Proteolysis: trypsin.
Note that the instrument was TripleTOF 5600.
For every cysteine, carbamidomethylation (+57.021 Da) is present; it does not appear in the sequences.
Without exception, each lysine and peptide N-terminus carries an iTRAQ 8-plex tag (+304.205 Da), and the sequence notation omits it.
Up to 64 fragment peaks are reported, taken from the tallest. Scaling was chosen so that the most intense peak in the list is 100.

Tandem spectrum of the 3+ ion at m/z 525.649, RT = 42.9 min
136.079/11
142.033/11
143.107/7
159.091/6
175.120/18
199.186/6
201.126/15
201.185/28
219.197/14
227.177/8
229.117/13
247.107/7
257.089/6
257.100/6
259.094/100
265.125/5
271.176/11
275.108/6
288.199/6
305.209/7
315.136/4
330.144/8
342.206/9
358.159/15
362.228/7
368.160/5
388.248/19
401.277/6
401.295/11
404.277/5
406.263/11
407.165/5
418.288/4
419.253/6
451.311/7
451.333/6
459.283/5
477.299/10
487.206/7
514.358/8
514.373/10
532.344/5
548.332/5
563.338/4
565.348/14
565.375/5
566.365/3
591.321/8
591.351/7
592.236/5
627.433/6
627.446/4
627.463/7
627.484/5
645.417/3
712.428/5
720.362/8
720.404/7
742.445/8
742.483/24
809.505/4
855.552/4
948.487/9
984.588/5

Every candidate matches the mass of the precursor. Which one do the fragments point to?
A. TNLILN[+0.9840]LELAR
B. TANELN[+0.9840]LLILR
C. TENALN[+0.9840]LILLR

Candidate B. Matches among the b and y ions: 2 for A, 11 for B and 9 for C.

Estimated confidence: 0.98
Peak assignments: {"175.120": "y1", "288.199": "y2", "401.295": "y3", "514.373": "y4", "627.463": "y5", "742.483": "y6", "855.552": "y7", "406.263": "b1", "477.299": "b2", "591.351": "b3", "948.487": "b6", "271.176": "y2-NH3", "459.283": "b2-H2O", "563.338": "a3", "342.206": "internal LN[+0.9840]L"}